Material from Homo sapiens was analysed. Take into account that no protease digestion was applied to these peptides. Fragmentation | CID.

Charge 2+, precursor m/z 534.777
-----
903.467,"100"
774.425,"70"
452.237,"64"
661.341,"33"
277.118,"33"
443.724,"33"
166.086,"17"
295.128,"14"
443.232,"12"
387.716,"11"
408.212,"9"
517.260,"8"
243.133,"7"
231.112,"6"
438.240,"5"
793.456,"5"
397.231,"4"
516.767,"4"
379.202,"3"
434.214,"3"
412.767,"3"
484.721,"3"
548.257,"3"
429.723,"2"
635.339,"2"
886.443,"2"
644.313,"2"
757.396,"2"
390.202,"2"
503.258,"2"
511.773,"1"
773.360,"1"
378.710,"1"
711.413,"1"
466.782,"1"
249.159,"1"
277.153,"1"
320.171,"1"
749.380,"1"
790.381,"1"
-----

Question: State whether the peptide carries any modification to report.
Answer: Modifications to report: none.

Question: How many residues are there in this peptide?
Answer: A total of 9 residues.

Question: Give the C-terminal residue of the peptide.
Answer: Phenylalanine, F.

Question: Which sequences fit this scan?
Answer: RYNGGLLEF
Posterior probability: 0.99
Alternative assignments: -

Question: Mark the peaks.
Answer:
166.086: y1
295.128: y2
408.212: y3
635.339: y6
749.380: y7
320.171: b2
434.214: b3
548.257: b5
661.341: b6
774.425: b7
387.716: b7^2+
903.467: b8
452.237: b8^2+
277.118: y2-H2O
390.202: y3-H2O
644.313: b6-NH3
757.396: b7-NH3
378.710: b7-H2O^2+
379.202: b7-NH3^2+
886.443: b8-NH3
443.232: b8-H2O^2+
443.724: b8-NH3^2+
243.133: internal-LE

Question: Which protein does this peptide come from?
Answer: E3 ubiquitin-protein ligase DZIP3 (DZIP3, Q86Y13), residues 194 to 202.

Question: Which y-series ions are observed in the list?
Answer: y1, y2, y3, y6 and y7.